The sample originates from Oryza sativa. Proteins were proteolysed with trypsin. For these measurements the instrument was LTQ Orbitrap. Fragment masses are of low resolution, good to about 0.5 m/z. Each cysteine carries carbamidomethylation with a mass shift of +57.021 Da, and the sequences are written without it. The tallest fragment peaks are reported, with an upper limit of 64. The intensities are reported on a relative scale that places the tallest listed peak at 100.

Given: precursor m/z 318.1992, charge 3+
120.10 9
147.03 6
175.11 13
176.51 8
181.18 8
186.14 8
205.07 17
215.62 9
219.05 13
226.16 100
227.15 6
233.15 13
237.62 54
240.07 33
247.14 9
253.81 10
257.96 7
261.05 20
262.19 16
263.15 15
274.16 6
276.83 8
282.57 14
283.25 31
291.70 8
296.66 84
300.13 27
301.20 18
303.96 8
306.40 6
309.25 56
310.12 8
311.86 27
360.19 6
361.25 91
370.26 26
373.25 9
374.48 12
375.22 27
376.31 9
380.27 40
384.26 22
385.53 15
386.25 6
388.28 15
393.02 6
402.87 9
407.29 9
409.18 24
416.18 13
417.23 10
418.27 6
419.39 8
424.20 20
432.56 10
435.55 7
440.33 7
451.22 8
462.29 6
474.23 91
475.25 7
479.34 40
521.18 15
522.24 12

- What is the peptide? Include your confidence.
  GKPPVLVDK (prob. 0.99)

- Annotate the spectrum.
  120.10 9 ?
147.03 6 ?
175.11 13 ?
176.51 8 ?
181.18 8 ?
186.14 8 b2
205.07 17 ?
215.62 9 ?
219.05 13 ?
226.16 100 ?
227.15 6 ?
233.15 13 ?
237.62 54 y4^2+
240.07 33 b5^2+
247.14 9 ?
253.81 10 ?
257.96 7 ?
261.05 20 ?
262.19 16 y2
263.15 15 ?
274.16 6 ?
276.83 8 ?
282.57 14 ?
283.25 31 b3
291.70 8 ?
296.66 84 b6^2+
300.13 27 ?
301.20 18 ?
303.96 8 ?
306.40 6 ?
309.25 56 ?
310.12 8 ?
311.86 27 ?
360.19 6 ?
361.25 91 y3
370.26 26 ?
373.25 9 ?
374.48 12 ?
375.22 27 ?
376.31 9 ?
380.27 40 b4
384.26 22 y7^2+
385.53 15 ?
386.25 6 ?
388.28 15 ?
393.02 6 ?
402.87 9 ?
407.29 9 ?
409.18 24 ?
416.18 13 ?
417.23 10 ?
418.27 6 ?
419.39 8 ?
424.20 20 ?
432.56 10 ?
435.55 7 ?
440.33 7 ?
451.22 8 ?
462.29 6 b5-NH3
474.23 91 y4
475.25 7 y4 isotope
479.34 40 b5
521.18 15 ?
522.24 12 ?

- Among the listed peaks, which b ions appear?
  b2, b3, b4, b5 and b6.

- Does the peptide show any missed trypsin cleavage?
  No missed sites.